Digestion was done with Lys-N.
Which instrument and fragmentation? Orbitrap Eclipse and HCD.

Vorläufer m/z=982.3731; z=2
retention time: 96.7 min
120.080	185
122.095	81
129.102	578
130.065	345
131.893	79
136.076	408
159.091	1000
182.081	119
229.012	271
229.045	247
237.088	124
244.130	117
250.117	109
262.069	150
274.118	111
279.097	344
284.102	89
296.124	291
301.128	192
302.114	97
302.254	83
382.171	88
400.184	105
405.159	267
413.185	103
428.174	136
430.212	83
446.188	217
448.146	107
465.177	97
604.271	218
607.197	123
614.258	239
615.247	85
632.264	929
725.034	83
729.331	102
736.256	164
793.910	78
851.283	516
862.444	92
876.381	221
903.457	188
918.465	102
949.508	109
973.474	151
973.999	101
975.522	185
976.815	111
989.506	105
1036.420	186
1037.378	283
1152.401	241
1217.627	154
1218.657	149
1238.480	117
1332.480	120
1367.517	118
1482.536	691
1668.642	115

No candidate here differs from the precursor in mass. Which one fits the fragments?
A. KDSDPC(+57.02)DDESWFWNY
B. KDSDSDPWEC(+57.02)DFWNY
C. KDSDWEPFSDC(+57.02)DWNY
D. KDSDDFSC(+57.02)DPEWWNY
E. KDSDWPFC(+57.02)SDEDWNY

Candidate E. b and y ions that find a matching peak: 6 for A, 6 for B, 9 for C, 6 for D and 13 for E.

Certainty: 99%
Interpreted peaks: immonium F (120.080), immonium Y (136.076), immonium W (159.091), y1 (182.081), b2 (244.130), int. DW-CO (274.118), y2-NH3 (279.097), y2 (296.124), int. WN (301.128), int. DW (302.114), int. PFC(+57.02) (405.159), b4-H2O (428.174), b4 (446.188), y3-NH3 (465.177), a5 (604.271), b5-H2O (614.258), b5-NH3 (615.247), b5 (632.264), b6 (729.331), int. PFC(+57.02)SDE (736.256), b7 (876.381), b8 (1036.420), b10 (1238.480), y10 (1332.480), b11 (1367.517), b12 (1482.536), b13 (1668.642)